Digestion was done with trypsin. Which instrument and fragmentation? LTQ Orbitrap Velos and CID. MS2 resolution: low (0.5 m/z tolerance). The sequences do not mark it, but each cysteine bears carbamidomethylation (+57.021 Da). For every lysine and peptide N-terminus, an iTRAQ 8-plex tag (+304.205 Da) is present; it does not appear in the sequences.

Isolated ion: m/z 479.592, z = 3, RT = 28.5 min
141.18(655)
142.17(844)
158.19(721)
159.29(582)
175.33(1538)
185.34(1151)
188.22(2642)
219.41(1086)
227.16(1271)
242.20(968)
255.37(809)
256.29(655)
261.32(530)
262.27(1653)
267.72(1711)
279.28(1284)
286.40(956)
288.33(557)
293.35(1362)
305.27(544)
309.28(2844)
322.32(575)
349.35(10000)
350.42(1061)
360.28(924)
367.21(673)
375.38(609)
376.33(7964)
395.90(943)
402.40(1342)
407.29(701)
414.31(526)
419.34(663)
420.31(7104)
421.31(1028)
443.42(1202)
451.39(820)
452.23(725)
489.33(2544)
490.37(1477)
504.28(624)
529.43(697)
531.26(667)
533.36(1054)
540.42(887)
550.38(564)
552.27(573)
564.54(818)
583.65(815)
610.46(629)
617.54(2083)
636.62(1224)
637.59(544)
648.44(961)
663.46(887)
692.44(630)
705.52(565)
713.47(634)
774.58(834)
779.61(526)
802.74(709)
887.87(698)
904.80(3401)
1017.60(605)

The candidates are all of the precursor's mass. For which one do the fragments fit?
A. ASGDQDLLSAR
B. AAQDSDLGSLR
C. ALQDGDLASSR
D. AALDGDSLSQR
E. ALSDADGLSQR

C, namely ALQDGDLASSR. Number of matched b and y ions: 4 for A, 6 for B, 13 for C, 4 for D and 4 for E.

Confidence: 99%
Assigned peaks: 158.19 [y1-NH3], 175.33 [y1 or y3 2+], 262.27 [y2], 349.35 [y3], 350.42 [y3 iso1], 376.33 [b1], 420.31 [y4], 421.31 [y4 iso1], 489.33 [b2], 533.36 [y5], 617.54 [b3], 648.44 [y6], 705.52 [y7], 1017.60 [b7]